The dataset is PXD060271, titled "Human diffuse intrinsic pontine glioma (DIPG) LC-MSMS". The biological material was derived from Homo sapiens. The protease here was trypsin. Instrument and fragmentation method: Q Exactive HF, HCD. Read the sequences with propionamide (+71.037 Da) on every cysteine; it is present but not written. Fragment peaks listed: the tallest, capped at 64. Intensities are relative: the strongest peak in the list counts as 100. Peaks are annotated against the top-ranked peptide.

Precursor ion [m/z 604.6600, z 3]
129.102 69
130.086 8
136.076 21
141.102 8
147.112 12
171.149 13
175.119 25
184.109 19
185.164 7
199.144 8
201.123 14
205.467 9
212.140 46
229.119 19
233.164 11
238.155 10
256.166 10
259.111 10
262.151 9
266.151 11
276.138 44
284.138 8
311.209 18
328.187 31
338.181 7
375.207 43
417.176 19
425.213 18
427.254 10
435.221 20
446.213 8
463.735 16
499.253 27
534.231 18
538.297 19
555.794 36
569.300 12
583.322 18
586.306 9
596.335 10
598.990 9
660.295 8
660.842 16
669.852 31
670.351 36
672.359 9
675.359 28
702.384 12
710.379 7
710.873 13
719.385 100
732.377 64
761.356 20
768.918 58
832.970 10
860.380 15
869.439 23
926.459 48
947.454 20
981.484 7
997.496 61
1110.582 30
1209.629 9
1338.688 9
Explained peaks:
175.119  y1 +R
262.151  y2 +S
425.213  y3 +Y
538.297  y4 +L
675.359  y5 +H
338.181  y5 2+
732.377  y6 +G
869.439  y7 +H
435.221  y7 2+
926.459  y8 +G
463.735  y8 2+
997.496  y9 +A
499.253  y9 2+
1110.582  y10 +L
555.794  y10 2+
1338.688  y12 +EV
669.852  y12 2+
719.385  y13 2+ +V
768.918  y14 2+ +V
832.970  y15 2+ +K
276.138  b2 +M(ox)K
375.207  b3 +V
702.384  b6 +VEV
569.300  b11 2+
660.842  y12-H2O 2+
710.379  y13-H2O 2+
710.873  y13-NH3 2+
212.140  b2-CH4SO
259.111  b2-NH3
311.209  b3-CH4SO
583.322  parent-CH4SO 3+
598.990  parent-NH3 3+
171.149  internal-VV-CO
199.144  internal-VV
201.123  internal-VE-CO
229.119  internal-VE
328.187  internal-VVE
427.254  internal-VVEV
136.076  imm(Y)
670.351  y12 2+ isotope
Proposed peptide: M(ox)KVVEVLAGHGHLYSR (confident)
Elemental formula: C80H130N24O22S | Precursor error: +3.8 ppm | Protein: Fatty acid synthase (FASN, P49327) | Observed mass: 1810.958 Da | Order not shown by the fragments: E5-V6